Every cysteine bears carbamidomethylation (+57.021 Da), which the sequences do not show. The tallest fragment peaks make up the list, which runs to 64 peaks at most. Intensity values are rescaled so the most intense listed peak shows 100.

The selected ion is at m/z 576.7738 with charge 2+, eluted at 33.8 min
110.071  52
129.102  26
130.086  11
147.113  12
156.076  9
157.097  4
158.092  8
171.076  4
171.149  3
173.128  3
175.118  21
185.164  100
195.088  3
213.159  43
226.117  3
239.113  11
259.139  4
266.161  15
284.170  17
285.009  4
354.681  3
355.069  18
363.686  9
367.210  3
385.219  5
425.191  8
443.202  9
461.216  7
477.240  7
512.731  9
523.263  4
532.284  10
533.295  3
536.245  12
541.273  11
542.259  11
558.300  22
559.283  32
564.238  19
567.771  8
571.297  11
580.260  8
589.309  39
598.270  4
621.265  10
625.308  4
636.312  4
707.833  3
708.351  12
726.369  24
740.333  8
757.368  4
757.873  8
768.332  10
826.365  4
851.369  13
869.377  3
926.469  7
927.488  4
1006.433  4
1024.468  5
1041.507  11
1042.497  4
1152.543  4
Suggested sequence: (pyro)-QDSLHGFTHK, firm, 99%
Modified residues: cyclisation to pyroglutamate on the N-terminus | Calculated mass: 1151.5360 Da | Matched intensity: 48% | From protein: BBSome complex member BBS1 (BBS1, Q8NFJ9) | Location: 308-317 | Species: Homo sapiens | Precursor neutral mass: 1151.533 Da
Matched peaks: y1 +K at 147.113; y2 +H at 284.170; y3 +T at 385.219; y4 +F at 532.284; y5 +G at 589.309; y6 +H at 726.369; y6(2+) at 363.686; y8 +SL at 926.469; y9 +D at 1041.507; b5 at 564.238; b6 +G at 621.265; b7 +F at 768.332; b8 +T at 869.377; b9 +H at 1006.433; y1-H2O at 129.102; y1-NH3 at 130.086; y2-H2O at 266.161; y3-H2O at 367.210; y5-H2O at 571.297; y6-H2O at 708.351; y6-H2O(2+) at 354.681; y9-NH3 at 1024.468; b8-H2O at 851.369; a5 at 536.245; a7 at 740.333; p-H2O(2+) at 567.771; p at 1152.543; internal HGFT at 443.202; imm. H at 110.071

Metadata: Taxonomy: Homo sapiens. The technique used to fragment the peptides was HCD.